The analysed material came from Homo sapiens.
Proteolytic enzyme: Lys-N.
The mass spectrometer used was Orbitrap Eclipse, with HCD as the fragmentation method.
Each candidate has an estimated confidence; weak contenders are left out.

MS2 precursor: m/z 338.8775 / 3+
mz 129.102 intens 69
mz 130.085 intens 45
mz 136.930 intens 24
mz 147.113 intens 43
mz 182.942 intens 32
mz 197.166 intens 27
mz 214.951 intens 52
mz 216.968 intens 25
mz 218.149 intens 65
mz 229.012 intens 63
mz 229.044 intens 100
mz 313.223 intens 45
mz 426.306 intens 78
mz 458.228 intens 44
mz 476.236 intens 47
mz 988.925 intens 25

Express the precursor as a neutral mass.
Neutral mass: 1013.611 Da; formula: (m/z − 1.00728) × 3.

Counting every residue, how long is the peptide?
It has 9 residues.

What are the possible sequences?
KIALLEEAK
Probability: 0.99
Close rivals: none in contention

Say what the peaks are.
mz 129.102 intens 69 y1-H2O
mz 130.085 intens 45 y1-NH3
mz 136.930 intens 24 n/a
mz 147.113 intens 43 y1
mz 182.942 intens 32 n/a
mz 197.166 intens 27 n/a
mz 214.951 intens 52 n/a
mz 216.968 intens 25 n/a
mz 218.149 intens 65 y2
mz 229.012 intens 63 n/a
mz 229.044 intens 100 n/a
mz 313.223 intens 45 b3
mz 426.306 intens 78 b4
mz 458.228 intens 44 y4-H2O
mz 476.236 intens 47 y4
mz 988.925 intens 25 n/a

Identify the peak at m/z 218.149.
What appears at m/z 218.149 is y2, namely the last 2 residues (AK), charge 1+.